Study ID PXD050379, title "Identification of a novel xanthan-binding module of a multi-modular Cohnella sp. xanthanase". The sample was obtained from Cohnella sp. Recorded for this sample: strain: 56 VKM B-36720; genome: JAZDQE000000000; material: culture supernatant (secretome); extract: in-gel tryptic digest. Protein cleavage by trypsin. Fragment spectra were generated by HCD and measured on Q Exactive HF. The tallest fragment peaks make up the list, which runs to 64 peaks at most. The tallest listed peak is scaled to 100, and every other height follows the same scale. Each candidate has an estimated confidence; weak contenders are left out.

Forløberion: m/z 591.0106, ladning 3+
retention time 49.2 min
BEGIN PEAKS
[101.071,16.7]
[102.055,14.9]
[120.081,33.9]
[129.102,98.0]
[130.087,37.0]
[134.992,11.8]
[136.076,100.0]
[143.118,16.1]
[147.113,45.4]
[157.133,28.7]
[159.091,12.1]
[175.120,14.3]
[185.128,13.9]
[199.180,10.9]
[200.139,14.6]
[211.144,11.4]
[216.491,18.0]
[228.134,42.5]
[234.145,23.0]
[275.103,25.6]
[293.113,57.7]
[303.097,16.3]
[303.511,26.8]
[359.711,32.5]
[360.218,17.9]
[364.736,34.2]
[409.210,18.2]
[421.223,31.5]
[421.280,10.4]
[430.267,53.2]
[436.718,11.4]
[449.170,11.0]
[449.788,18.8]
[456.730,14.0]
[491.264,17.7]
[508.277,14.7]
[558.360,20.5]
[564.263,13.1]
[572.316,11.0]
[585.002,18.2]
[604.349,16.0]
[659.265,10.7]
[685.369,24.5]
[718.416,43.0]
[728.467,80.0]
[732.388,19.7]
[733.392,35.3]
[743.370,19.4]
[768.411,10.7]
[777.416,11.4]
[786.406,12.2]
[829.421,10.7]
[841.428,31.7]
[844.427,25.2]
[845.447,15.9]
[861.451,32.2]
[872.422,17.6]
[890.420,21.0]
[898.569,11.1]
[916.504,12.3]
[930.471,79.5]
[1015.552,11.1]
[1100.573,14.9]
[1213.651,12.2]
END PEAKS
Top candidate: (ac)-IRFPETSGIGIKPVSK 45%
Neutral mass: 1770.010 Da
Ions assigned:
- imm(E), 102.055
- imm(F), 120.081
- y1-18, 129.102
- y1-17, 130.087
- y1, 147.113
- internal GIG, 228.134
- y2, 234.145
- y7^2, 364.736
- y8^2, 421.280
- y4, 430.267
- y9^2, 449.788
- b8-18^2, 456.730
- y5, 558.360
- precursor-18^3, 585.002
- b5, 685.369
- y7, 728.467
- b6-18, 768.411
- b6, 786.406
- y9, 898.569
- b8, 930.471
- b10, 1100.573
- b11, 1213.651